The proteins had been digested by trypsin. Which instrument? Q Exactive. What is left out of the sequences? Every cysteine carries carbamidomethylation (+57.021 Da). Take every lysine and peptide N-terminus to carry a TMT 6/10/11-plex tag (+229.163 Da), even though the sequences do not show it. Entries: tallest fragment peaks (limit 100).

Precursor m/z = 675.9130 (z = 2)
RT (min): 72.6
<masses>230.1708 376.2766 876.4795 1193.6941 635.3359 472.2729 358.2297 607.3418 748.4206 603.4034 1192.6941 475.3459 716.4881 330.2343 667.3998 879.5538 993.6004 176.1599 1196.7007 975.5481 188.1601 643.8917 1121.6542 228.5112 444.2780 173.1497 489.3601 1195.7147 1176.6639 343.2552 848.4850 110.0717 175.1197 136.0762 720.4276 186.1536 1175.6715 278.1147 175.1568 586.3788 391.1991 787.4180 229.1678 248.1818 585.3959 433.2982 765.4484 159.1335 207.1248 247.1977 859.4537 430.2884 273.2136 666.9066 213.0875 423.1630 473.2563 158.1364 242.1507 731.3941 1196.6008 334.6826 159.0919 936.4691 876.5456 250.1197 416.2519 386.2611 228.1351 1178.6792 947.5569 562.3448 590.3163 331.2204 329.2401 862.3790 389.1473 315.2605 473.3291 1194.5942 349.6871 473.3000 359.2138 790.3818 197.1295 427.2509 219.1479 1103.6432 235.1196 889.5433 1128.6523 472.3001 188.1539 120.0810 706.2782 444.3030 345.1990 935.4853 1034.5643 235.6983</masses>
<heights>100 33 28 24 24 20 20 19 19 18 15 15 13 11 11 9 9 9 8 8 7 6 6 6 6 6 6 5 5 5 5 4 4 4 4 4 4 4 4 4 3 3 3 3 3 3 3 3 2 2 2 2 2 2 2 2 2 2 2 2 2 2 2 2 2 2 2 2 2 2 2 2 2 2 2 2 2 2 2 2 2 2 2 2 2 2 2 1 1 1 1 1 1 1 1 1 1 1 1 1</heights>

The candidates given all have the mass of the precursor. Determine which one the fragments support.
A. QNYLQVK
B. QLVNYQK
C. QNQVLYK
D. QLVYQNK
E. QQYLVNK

QNYLQVK, labeled A. Matched b and y ions by option: 12 for A, 5 for B, 6 for C, 4 for D and 4 for E.

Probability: 99%
Assigned peaks:
| m/z | ion |
|---|---|
| 230.1708 | whole tag |
| 376.2766 | y1 |
| 876.4795 | b5 |
| 635.3359 | b3 |
| 472.2729 | b2 |
| 358.2297 | b1 |
| 607.3418 | a3 |
| 748.4206 | b4 |
| 603.4034 | y3 |
| 475.3459 | y2 |
| 716.4881 | y4 |
| 330.2343 | a1 |
| 667.3998 | precursor-NH3++ |
| 879.5538 | y5 |
| 993.6004 | y6 |
| 975.5481 | b6 |
| 444.2780 | a2 |
| 848.4850 | a5 |
| 136.0762 | imm Y |
| 720.4276 | a4 |
| 278.1147 | int(NY) |
| 586.3788 | y3-NH3 |
| 391.1991 | int(NYL) |
| 585.3959 | y3-H2O |
| 859.4537 | b5-NH3 |
| 666.9066 | precursor-H2O++ |
| 242.1507 | int(LQ) |
| 731.3941 | b4-NH3 |
| 250.1197 | int(NY-CO) |
| 228.1351 | int(QV) |
| 947.5569 | a6 |